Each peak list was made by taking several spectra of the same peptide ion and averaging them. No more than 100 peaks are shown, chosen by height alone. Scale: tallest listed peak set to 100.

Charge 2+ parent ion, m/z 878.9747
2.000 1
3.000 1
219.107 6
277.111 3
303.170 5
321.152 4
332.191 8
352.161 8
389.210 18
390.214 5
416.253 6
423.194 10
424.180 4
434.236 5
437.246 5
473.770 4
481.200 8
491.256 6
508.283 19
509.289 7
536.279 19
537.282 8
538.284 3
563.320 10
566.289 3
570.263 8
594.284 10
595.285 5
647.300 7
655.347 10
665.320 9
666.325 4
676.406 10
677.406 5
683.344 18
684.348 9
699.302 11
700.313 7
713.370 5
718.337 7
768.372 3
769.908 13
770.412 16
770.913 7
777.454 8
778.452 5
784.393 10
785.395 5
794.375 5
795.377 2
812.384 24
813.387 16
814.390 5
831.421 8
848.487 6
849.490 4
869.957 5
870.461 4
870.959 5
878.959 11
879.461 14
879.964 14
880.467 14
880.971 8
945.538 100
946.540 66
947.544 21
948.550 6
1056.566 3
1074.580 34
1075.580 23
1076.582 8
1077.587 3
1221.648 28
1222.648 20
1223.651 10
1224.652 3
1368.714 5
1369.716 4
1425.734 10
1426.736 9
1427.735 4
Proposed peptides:
1) AFIGFFEPATLFIQR - 0.99
Mods: none
Molecular formula: C87H125N19O20
Theoretical neutral mass: 1755.9348 Da
Intensity explained: 86%
Peak identities: 303.170 y2, 416.253 y3, 563.320 y4, 676.406 y5, 777.454 y6, 848.487 y7, 945.538 y8, 1074.580 y9, 1221.648 y10, 1368.714 y11, 1425.734 y12, 713.370 y12^2+, 769.908 y13^2+, 219.107 b2, 332.191 b3, 389.210 b4, 536.279 b5, 683.344 b6, 812.384 b7, 1056.566 y9-H2O, 794.375 b7-H2O, 508.283 a5, 655.347 a6, 784.393 a7, 869.957 prec-H2O^2+, 878.959 prec^2+, 277.111 internal FE, 352.161 internal GFF, 424.180 internal FFE, 481.200 internal GFFE, 390.214 b4 isotope, 509.289 a5 isotope, 537.282 b5 isotope, 538.284 b5 2nd isotope, 677.406 y5 isotope, 684.348 b6 isotope, 770.412 y13^2+ isotope, 770.913 y13^2+ 2nd isotope, 778.452 y6 isotope, 785.395 a7 isotope, 795.377 b7-H2O isotope, 813.387 b7 isotope, 814.390 b7 2nd isotope, 849.490 y7 isotope, 870.461 prec-H2O^2+ isotope, 870.959 prec-H2O^2+ 2nd isotope, 879.461 prec^2+ isotope, 879.964 prec^2+ 2nd isotope, 880.467 prec^2+ 3rd isotope, 946.540 y8 isotope, 947.544 y8 2nd isotope, 948.550 y8 3rd isotope, 1075.580 y9 isotope, 1076.582 y9 2nd isotope, 1077.587 y9 3rd isotope, 1222.648 y10 isotope, 1223.651 y10 2nd isotope, 1224.652 y10 3rd isotope, 1369.716 y11 isotope, 1426.736 y12 isotope, 1427.735 y12 2nd isotope

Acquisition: Organism of origin: Zea mays. The experiment used CID for fragmentation.